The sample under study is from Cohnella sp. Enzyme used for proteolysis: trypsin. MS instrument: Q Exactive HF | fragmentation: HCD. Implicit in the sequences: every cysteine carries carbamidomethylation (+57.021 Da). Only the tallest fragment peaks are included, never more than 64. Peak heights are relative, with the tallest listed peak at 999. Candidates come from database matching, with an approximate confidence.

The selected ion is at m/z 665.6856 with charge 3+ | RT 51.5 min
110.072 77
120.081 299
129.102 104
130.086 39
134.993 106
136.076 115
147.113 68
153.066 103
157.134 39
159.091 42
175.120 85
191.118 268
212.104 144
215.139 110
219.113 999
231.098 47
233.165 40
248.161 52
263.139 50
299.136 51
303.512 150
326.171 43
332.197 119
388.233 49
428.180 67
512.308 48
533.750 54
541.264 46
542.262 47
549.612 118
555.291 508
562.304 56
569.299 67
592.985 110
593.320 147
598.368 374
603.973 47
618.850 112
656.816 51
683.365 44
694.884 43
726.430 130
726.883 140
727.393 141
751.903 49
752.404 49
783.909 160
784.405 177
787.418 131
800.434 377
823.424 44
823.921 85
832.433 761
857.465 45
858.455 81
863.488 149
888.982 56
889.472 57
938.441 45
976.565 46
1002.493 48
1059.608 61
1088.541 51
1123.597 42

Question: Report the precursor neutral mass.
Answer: The value is 1994.035 Da, the product of (m/z − 1.00728) and 3.

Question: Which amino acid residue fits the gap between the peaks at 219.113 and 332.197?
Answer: The interval measures 113.084 and matches leucine or isoleucine (L/I), residue mass 113.084.

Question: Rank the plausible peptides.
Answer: FALPNSEIM[Oxidation]IHQPLGGVR
ID confidence: very strong

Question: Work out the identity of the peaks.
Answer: 110.072 -> imm H, 120.081 -> imm F, 175.120 -> y1, 191.118 -> a2, 212.104 -> internal-PN, 219.113 -> b2, 299.136 -> internal-PNS, 332.197 -> b3, 388.233 -> y4, 428.180 -> internal-PNSE, 541.264 -> internal-PNSEI, 555.291 -> y15 3+, 562.304 -> y10 2+, 592.985 -> y16 3+, 593.320 -> y16 3+ M+1, 598.368 -> y6, 618.850 -> y11 2+, 683.365 -> y12 2+, 694.884 -> y13-CH4SO 2+, 726.430 -> y7, 726.883 -> y13 2+, 783.909 -> y14 2+, 784.405 -> y14 2+ M+1, 800.434 -> y15-CH4SO 2+, 823.424 -> y15-H2O 2+, 823.921 -> b15-H2O 2+, 832.433 -> y15 2+, 863.488 -> y8, 888.982 -> y16 2+, 976.565 -> y9, 1059.608 -> y10-CH4SO, 1123.597 -> y10